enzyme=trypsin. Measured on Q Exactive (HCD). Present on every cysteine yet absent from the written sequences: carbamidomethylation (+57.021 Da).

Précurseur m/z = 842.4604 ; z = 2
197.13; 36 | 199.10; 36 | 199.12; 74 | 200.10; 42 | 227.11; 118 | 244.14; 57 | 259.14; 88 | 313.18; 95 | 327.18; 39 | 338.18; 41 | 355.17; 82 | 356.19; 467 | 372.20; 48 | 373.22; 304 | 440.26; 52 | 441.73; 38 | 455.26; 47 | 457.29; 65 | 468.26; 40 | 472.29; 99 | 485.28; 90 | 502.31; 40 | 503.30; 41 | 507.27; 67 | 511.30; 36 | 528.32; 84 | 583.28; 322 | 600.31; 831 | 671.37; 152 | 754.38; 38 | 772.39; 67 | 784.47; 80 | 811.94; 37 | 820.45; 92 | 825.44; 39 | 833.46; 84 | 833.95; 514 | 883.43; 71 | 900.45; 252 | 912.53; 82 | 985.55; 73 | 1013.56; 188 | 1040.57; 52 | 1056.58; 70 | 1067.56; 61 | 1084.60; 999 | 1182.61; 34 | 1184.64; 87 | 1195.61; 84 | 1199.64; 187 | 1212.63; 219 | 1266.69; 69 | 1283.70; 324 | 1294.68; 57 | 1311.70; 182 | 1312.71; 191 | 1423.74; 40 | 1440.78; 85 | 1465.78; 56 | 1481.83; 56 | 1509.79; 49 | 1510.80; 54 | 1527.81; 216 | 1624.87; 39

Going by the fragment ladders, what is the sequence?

With m/z 842.4604 and charge 2+, the precursor has a neutral mass of 1682.906 Da.

Reading the y ions from the C-terminus, with water plus a proton (19.018) as the start:
y? 373.22: +354.20 = an unread stretch
y? 472.29: +99.07 = V
y? 671.37: +199.08 = possibly A + Q (order not shown)
y? 784.47: +113.10 = L/I
y? 912.53: +128.06 = Q
y? 1084.60: +172.07 = possibly A + T (order not shown)
y? 1199.64: +115.04 = D
y? 1312.71: +113.07 = L/I
y? 1440.78: +128.07 = Q
y? 1527.81: +87.03 = S
From the last y ion to the whole peptide (MH+): 156.10 = R

With a proton (1.007) as the starting point, the b ladder from the N-terminus reads:
b2 244.14: +243.13 = possibly D + K, or R + S (order not shown)
b3 372.20: +128.06 = Q
b4 485.28: +113.08 = L/I
b5 600.31: +115.03 = D
b7 772.39: +172.08 = possibly A + T (order not shown)
b8 900.45: +128.06 = Q
b? 1212.63: +312.18 = an unread stretch
b? 1311.70: +99.07 = V
b? 1509.79: +198.09 = possibly P + T (order not shown)
How far from the last b ion to MH+ minus water? 156.11 = R

Putting the steps together: RSQLD{172.08}QL{199.08}V{198.09}R. This is not a full sequence. I and L are not distinguished.

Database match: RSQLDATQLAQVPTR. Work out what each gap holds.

Gap 172.08 -> AT (172.085)
Gap 199.08 -> AQ (199.096)
Gap 198.09 -> PT (198.100)
Its calculated mass is 1682.906 Da, and the precursor gives 1682.906.

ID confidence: 0.99
Peak identities: 373.22 [y3], 472.29 [y4], 671.37 [y6], 784.47 [y7], 912.53 [y8], 1084.60 [y10], 1199.64 [y11], 1312.71 [y12], 1440.78 [y13], 1527.81 [y14], 244.14 [b2], 372.20 [b3], 485.28 [b4], 600.31 [b5], 772.39 [b7], 900.45 [b8], 507.27 [b9^2+], 1212.63 [b11], 1311.70 [b12], 1509.79 [b14], 259.14 [y2-NH3], 356.19 [y3-NH3], 455.26 [y4-NH3], 1182.61 [y11-NH3], 1423.74 [y13-NH3], 1510.80 [y14-NH3], 227.11 [b2-NH3], 355.17 [b3-NH3], 468.26 [b4-NH3], 583.28 [b5-NH3], 754.38 [b7-H2O], 883.43 [b8-NH3], 441.73 [b8-H2O^2+], 1067.56 [b10-NH3], 1195.61 [b11-NH3], 1294.68 [b12-NH3], 457.29 [a4], 1184.64 [a11], 1283.70 [a12], 833.46 [parent-H2O^2+], 833.95 [parent-NH3^2+], 197.13 [int. VP], 200.10 [int. AQ], 313.18 [int. QLA]